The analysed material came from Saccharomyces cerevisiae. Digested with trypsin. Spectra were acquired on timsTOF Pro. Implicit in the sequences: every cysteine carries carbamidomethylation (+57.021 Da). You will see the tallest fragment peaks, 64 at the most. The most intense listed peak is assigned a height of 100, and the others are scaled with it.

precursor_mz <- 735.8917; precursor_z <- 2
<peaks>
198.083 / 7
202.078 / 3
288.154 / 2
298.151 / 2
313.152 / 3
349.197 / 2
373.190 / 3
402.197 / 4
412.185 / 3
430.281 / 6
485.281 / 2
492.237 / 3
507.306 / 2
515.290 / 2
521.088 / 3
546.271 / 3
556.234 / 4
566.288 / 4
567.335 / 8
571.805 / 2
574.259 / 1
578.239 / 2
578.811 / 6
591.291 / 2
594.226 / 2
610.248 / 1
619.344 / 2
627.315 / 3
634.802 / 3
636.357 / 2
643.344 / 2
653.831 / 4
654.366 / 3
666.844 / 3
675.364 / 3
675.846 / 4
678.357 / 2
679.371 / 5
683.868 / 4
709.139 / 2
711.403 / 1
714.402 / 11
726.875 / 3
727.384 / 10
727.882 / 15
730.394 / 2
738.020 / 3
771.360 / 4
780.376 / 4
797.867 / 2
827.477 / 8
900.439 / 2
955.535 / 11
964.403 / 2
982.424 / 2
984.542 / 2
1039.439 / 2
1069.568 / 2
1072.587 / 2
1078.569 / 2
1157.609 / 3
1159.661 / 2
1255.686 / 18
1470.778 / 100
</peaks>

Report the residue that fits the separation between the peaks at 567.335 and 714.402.
Observed 147.067, residue mass 147.068, matched to phenylalanine (F).

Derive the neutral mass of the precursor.
First m/z − 1.00728, then × 2: 1469.769 Da.

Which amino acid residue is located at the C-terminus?
Arginine, i.e. R.

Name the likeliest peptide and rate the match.
NTVSNGALFHIAAR
Posterior probability: 0.99

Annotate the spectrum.
y4 430.281 | y5 567.335 | y6 714.402 | y7 827.477 | y9 955.535 | y11^2 578.811 | y12 1255.686 | b4 402.197 | y12-H2O^2 619.344 | b6-NH3 556.234 | p-H2O^2 726.875 | p-NH3^2 727.384 | p 1470.778 | internal TVS 288.154 | p-NH3^2 M+1 727.882

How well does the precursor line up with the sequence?
Error in ppm: -3.4 (calculated m/z 735.8942).